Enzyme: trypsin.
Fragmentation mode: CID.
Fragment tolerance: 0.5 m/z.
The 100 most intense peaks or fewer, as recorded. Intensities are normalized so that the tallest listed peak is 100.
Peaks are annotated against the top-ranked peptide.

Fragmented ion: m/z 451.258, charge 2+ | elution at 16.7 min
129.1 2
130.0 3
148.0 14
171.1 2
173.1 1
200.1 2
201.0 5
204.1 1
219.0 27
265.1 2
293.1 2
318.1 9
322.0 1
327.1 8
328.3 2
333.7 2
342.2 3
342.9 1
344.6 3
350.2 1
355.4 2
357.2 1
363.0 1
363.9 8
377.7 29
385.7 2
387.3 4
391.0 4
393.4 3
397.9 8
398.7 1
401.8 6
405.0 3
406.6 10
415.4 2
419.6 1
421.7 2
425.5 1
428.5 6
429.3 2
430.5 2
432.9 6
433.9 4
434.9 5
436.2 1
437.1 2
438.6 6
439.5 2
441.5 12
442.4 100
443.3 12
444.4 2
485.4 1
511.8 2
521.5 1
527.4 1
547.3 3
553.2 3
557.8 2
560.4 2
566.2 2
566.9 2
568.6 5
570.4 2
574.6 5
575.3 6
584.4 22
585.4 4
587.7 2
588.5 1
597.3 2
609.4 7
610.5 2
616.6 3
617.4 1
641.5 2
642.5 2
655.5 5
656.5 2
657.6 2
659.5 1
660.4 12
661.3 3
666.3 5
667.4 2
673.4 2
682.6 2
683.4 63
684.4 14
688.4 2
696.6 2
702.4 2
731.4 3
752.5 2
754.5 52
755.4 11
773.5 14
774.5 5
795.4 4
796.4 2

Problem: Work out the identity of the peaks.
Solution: 130.0: y1-18; 148.0: y1; 201.0: y2-18; 219.0: y2; 318.1: y3; 327.1: b3; 377.7: b8(2+); 442.4: p-18(2+); 575.3: y6; 584.4: b6; 585.4: b6+i; 666.3: b7-17; 667.4: b7-17+i; 683.4: b7; 684.4: b7+i; 731.4: y7; 754.5: b8; 755.4: b8+i

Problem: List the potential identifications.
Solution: GIRTGVVAE
Confidence in the match: 99%
Competing matches: none found

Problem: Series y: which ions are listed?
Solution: y1, y2, y3, y6 and y7.

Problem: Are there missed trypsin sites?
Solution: 1; cleavage was missed after R3.